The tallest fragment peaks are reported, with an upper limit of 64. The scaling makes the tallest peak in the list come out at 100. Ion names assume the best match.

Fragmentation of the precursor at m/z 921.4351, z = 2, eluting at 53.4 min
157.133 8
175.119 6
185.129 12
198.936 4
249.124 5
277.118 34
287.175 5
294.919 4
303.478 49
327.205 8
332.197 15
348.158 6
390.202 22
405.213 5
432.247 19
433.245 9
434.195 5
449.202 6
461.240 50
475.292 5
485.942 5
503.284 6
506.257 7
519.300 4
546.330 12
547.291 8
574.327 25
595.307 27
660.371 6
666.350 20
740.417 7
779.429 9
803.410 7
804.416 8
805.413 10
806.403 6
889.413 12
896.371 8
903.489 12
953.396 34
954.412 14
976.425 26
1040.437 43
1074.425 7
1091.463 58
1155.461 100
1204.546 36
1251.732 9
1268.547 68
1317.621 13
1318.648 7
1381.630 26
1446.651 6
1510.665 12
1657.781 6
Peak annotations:
175.119  y1+ +R
405.213  y3+ +TE
506.257  y4+ +T
896.371  y7+ +NEM[+15.9949]
953.396  y8+ +G
1040.437  y9+ +S
1155.461  y10+ +D
1268.547  y11+ +I
1381.630  y12+ +L
1510.665  y13+ +E
185.129  b2+ +AI
332.197  b3+ +F
461.240  b4+ +E
574.327  b5+ +L
1091.463  y10-CH4SO+
1204.546  y11-CH4SO+
1317.621  y12-CH4SO+
157.133  a2+
433.245  a4+
546.330  a5+
249.124  int. FE-CO
277.118  int. FE
390.202  int. IFE
503.284  int. IFEL
Possible peptides:
#1 AIFELIDSGNEM[+15.9949]TTER (confidence 0.99)
Modifications: oxidation on M12
Mass error: +2.4 ppm
Intensity explained: 65%
Backbone bonds with an ion: 11 of 15
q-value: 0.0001
From protein: ethanolamine-phosphate cytidylyltransferase (Pect, Q9VK25)
Location: 338-353
Measured neutral mass: 1840.856 Da
Residues whose order the peaks leave open: A1-I2, N10-M12, T14-E15

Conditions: The material is from Drosophila melanogaster. Experimental condition: material: cultured cells; medium: Schneider's Drosophila medium; time: 48 h. Digestion: trypsin. Which instrument and fragmentation? Q Exactive HF and HCD.